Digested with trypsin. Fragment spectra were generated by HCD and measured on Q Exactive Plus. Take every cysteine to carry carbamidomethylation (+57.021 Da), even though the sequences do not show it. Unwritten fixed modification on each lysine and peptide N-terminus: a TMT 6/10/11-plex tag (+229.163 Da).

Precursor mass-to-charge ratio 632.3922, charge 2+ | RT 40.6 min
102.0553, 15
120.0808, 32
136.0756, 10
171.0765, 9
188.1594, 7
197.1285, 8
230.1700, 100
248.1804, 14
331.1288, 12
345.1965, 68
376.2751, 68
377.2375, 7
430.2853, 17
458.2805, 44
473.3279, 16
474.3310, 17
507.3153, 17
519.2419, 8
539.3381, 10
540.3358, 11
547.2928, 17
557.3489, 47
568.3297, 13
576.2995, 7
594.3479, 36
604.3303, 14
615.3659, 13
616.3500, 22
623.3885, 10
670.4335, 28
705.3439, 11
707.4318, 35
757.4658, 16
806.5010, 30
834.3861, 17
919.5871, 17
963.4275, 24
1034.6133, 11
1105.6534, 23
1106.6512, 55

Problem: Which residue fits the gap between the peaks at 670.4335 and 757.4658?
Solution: Gap 87.0323: serine (S), residue mass 87.0320.

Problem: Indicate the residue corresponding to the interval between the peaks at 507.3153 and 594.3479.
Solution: The spacing comes out at 87.0326. That corresponds to serine (S), residue mass 87.0320.

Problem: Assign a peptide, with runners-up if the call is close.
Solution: {"DIVLSMK": "99%"}

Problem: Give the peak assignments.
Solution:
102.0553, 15 [?]
120.0808, 32 [?]
136.0756, 10 [?]
171.0765, 9 [?]
188.1594, 7 [?]
197.1285, 8 [?]
230.1700, 100 [cleaved tag]
248.1804, 14 [?]
331.1288, 12 [?]
345.1965, 68 [b1]
376.2751, 68 [y1]
377.2375, 7 [?]
430.2853, 17 [a2]
458.2805, 44 [b2]
473.3279, 16 [?]
474.3310, 17 [?]
507.3153, 17 [y2]
519.2419, 8 [?]
539.3381, 10 [b3-H2O]
540.3358, 11 [?]
547.2928, 17 [?]
557.3489, 47 [b3]
568.3297, 13 [?]
576.2995, 7 [?]
594.3479, 36 [y3]
604.3303, 14 [?]
615.3659, 13 [?]
616.3500, 22 [?]
623.3885, 10 [precursor-H2O^2+]
670.4335, 28 [b4]
705.3439, 11 [?]
707.4318, 35 [y4]
757.4658, 16 [b5]
806.5010, 30 [y5]
834.3861, 17 [?]
919.5871, 17 [y6]
963.4275, 24 [?]
1034.6133, 11 [?]
1105.6534, 23 [?]
1106.6512, 55 [?]

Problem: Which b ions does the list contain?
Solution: b1, b2, b3, b4 and b5.

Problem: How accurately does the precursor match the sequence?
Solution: Calculation gives m/z 632.3910, hence an error of +1.9 ppm.

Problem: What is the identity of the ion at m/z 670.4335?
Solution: m/z 670.4335: b4, the first 4 residues (DIVL), charge 1+.

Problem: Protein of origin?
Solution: Membrane-bound lysozyme-inhibitor of c-type lysozyme (DQK91_14765, A0A6P1ZE25), residues 105 to 111.